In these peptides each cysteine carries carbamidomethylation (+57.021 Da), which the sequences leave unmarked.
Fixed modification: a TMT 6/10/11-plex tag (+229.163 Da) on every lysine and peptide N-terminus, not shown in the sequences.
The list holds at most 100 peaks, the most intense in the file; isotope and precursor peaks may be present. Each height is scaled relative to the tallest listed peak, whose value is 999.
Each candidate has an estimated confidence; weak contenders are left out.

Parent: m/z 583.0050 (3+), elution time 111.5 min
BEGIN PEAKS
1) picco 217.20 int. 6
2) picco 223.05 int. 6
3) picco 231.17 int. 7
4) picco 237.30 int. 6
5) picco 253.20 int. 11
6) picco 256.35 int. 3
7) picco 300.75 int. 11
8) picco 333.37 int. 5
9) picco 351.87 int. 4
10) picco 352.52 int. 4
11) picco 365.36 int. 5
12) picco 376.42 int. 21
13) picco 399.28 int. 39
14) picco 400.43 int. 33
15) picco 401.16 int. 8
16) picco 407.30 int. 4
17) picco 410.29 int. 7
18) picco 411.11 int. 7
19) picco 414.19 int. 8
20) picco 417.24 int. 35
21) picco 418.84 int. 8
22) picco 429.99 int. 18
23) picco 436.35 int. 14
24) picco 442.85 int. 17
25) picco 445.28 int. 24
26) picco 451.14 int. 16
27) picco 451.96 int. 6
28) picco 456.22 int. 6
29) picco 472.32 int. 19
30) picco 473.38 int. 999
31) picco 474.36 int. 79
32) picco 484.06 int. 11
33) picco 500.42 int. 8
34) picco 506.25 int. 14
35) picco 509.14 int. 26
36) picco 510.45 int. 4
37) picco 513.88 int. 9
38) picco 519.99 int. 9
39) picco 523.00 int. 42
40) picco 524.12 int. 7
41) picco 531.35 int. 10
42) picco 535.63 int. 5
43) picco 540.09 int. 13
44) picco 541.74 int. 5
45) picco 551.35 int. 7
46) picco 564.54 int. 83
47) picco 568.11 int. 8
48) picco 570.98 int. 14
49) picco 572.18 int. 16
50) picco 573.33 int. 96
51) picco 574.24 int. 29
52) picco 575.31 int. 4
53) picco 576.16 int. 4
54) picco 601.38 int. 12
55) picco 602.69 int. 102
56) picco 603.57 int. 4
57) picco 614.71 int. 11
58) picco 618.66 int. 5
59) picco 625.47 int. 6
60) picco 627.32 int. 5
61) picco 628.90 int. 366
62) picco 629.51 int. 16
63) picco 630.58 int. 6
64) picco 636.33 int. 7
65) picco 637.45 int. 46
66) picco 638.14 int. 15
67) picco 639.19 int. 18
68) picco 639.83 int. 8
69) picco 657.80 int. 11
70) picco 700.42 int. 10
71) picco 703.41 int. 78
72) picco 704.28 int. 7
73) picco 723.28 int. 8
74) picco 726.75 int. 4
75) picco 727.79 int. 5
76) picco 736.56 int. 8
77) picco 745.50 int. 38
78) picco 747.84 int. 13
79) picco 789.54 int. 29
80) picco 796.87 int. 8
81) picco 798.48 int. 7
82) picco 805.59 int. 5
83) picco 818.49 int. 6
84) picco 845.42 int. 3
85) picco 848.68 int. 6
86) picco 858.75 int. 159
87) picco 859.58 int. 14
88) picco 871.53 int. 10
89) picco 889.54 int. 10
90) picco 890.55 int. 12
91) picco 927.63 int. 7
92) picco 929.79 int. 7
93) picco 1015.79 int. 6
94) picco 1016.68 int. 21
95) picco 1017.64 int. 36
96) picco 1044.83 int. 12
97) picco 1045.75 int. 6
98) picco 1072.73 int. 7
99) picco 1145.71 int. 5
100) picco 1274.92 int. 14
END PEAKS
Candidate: N[Deamidated]SVTLIWTEPK
Confidence in the match: fairly high, 95%
Mods: deamidation on N1 | Molecular formula: C75[13C]8H133N15[15N]2O23 | Theoretical neutral mass: 1745.9969 Da | Error: -2.2 ppm | Share of listed intensity explained: 69% | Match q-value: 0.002 | Species: Mus musculus
Fragment ions: 376.42 y1, 445.28 y5^2, 473.38 y2, 474.36 y2 M+1, 523.00 b7^2, 564.54 b8-H2O^2, 573.33 b8^2, 602.69 y3, 603.57 y3 M+1, 628.90 b9-H2O^2, 703.41 y4, 704.28 y4 M+1, 745.50 b5, 858.75 b6, 859.58 b6 M+1

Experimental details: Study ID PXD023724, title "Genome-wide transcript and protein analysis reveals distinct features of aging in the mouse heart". Taxonomy: Mus musculus. Conditions of this sample: strain: Diversity Outbred; material: heart; mixed in run: 10 mice of ages 6, 12 and 18 months, both sexes. Peptides were produced with trypsin as the protease. Tandem mass spectra were obtained on Orbitrap Fusion by means of CID fragmentation. Low-resolution MS/MS; allow 0.5 m/z on fragment masses.